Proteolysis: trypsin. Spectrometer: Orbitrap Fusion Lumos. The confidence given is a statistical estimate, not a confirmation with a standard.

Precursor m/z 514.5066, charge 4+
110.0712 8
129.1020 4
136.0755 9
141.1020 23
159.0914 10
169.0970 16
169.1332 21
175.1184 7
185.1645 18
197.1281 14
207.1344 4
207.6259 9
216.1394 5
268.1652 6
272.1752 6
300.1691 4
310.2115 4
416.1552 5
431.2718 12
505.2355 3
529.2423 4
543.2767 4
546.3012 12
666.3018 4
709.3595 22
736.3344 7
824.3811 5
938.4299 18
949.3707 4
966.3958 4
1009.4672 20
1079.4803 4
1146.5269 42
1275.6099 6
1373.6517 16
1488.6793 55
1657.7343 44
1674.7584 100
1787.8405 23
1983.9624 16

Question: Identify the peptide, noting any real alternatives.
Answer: APVIWDNIHANDYDQKR (99%)

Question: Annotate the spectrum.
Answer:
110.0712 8 imm(H)
129.1020 4 unknown
136.0755 9 imm(Y)
141.1020 23 a2
159.0914 10 imm(W)
169.0970 16 b2
169.1332 21 internal PV-CO
175.1184 7 y1
185.1645 18 unknown
197.1281 14 internal PV
207.1344 4 unknown
207.6259 9 y3-NH3++
216.1394 5 y3++
268.1652 6 b3
272.1752 6 internal IW-CO
300.1691 4 internal IW
310.2115 4 internal PVI
416.1552 5 internal WDN
431.2718 12 y3
505.2355 3 y8++
529.2423 4 internal IWDN
543.2767 4 unknown
546.3012 12 y4
666.3018 4 unknown
709.3595 22 y5
736.3344 7 y12-NH3++
824.3811 5 y6
938.4299 18 y7
949.3707 4 unknown
966.3958 4 unknown
1009.4672 20 y8
1079.4803 4 unknown
1146.5269 42 y9
1275.6099 6 unknown
1373.6517 16 y11
1488.6793 55 y12
1657.7343 44 y13-NH3
1674.7584 100 y13
1787.8405 23 y14
1983.9624 16 y16